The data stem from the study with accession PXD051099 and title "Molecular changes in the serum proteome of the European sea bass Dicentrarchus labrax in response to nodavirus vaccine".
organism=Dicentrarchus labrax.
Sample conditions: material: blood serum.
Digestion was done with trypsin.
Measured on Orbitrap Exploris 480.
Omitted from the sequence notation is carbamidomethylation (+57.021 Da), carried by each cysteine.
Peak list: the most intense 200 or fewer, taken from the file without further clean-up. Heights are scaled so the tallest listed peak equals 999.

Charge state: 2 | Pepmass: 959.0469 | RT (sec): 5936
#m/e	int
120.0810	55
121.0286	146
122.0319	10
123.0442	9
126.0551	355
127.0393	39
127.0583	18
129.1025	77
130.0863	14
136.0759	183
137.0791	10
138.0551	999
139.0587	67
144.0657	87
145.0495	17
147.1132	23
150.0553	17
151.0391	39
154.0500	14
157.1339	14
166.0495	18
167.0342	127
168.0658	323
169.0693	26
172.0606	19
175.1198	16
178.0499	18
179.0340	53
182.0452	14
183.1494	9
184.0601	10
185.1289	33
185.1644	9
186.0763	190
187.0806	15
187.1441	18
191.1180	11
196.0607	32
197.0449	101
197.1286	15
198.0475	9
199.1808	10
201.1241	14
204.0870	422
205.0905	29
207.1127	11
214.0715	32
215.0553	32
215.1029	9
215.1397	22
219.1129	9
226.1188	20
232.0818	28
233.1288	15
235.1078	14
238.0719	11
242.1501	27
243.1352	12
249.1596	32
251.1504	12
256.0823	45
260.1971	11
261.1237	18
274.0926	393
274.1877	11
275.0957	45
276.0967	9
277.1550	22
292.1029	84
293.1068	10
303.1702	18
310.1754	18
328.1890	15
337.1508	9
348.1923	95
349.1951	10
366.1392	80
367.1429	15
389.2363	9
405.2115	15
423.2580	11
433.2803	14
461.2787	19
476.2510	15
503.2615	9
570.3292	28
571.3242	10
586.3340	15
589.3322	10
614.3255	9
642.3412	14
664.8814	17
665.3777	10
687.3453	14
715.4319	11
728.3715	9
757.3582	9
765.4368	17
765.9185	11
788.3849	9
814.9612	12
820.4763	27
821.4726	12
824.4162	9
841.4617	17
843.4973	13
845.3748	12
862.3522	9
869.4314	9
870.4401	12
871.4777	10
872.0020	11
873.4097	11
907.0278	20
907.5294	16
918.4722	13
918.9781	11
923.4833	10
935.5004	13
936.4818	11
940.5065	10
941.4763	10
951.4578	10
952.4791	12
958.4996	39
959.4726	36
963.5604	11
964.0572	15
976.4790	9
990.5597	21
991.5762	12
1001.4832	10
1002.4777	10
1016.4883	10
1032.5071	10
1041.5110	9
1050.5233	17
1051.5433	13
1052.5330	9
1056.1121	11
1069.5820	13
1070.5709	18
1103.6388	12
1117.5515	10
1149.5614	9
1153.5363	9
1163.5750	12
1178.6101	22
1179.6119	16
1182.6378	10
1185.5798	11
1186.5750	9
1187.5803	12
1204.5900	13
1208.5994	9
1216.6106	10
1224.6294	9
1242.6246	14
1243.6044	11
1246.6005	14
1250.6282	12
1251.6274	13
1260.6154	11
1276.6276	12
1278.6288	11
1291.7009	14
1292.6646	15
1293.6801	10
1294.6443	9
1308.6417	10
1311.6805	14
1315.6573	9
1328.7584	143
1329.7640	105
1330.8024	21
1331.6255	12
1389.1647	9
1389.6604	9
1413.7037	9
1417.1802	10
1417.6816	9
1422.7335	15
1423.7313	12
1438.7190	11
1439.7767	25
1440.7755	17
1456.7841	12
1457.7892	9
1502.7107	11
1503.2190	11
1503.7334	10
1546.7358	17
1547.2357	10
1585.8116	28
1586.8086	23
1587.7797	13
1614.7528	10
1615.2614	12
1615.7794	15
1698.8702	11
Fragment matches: 147.1132: y1 +K, 260.1971: y2 +L, 389.2363: y3 +E, 715.4319: y6 +NLV, 843.4973: y7 +Q, 990.5597: y8 +F, 1103.6388: y9 +L, 1328.7584: y11 +PQ, 664.8814: y11^2+, 185.1289: b2 +LA, 348.1923: b3 +Y, 461.2787: b4 +L, 589.3322: b5 +Q, 129.1025: y1-H2O, 130.0863: y1-NH3, 1439.7767: y12-NH3, 571.3242: b5-H2O, 157.1339: a2, 433.2803: a4, 120.0810: immonium F, 136.0759: immonium Y, 137.0791: immonium Y iso1, 349.1951: b3 iso1, 665.3777: y11^2+ iso1, 1329.7640: y11 iso1, 1440.7755: y12-NH3 iso1
Top hit: LAYLQPQLFQNLVELK
Reliability: strong
Modified residues: none; Molecular formula: C91H145N21O24; Theoretical neutral mass: 1916.0771 Da; Intensity explained: 14%; Bonds covered: 11 of 15; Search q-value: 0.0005; From protein: Insulin-like growth factor binding protein, acid labile subunit (A0A8C4ISS9); Position in protein: 232-247; Taxon: Dicentrarchus labrax; Measured neutral mass: 1916.079 Da; Order not fixed by the main ion series: L1-A2, P6-Q7, N11-V13